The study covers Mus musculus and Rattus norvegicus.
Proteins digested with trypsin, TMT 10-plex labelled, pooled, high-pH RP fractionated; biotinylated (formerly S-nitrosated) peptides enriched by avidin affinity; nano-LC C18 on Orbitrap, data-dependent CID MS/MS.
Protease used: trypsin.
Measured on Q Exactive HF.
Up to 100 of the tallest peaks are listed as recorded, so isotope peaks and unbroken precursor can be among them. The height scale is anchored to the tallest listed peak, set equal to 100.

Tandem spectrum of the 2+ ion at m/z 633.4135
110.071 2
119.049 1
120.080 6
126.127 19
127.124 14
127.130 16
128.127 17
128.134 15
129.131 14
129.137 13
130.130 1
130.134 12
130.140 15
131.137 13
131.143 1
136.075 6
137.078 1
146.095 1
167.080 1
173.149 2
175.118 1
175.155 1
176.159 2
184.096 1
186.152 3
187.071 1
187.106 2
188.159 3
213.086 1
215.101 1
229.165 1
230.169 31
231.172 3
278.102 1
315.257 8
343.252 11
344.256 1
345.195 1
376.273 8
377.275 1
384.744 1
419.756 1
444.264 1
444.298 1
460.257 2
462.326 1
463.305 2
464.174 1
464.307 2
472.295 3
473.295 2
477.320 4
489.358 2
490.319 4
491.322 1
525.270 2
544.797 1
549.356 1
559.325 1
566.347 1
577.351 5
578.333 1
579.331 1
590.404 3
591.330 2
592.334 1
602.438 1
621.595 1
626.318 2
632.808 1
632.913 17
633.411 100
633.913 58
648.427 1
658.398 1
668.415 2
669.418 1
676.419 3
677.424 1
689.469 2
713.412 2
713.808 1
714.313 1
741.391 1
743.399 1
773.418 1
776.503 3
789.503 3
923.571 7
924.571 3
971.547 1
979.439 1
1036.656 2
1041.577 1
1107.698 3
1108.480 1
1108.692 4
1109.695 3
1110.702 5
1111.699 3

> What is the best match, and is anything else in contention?
[TMT6plex]-IFSVITK[TMT6plex] (confident)

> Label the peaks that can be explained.
376.273 is y(1) | 477.320 is y(2) | 590.404 is y(3) | 689.469 is y(4) | 776.503 is y(5) | 923.571 is y(6) | 343.252 is b(1) | 490.319 is b(2) | 577.351 is b(3) | 676.419 is b(4) | 789.503 is b(5) | 315.257 is a(1) | 462.326 is a(2) | 549.356 is a(3) | 648.427 is a(4) | 633.411 is precursor++ | 120.080 is immonium F | 230.169 is tag ion | 126.127 is tag reporter | 127.124 is tag reporter | 127.130 is tag reporter | 128.127 is tag reporter | 128.134 is tag reporter | 129.131 is tag reporter | 129.137 is tag reporter | 130.130 is tag reporter | 130.134 is tag reporter | 130.140 is tag reporter | 131.137 is tag reporter | 131.143 is tag reporter | 231.172 is tag ion isotope | 344.256 is b(1) isotope | 377.275 is y(1) isotope | 491.322 is b(2) isotope | 633.913 is precursor++ isotope | 677.424 is b(4) isotope | 924.571 is y(6) isotope

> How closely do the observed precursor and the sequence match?
Referenced to the computed m/z of 633.4153, the error is -2.8 ppm.

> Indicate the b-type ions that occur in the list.
b1, b2, b3, b4 and b5.

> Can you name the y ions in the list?
y1, y2, y3, y4, y5 and y6.

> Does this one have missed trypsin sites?
It has none.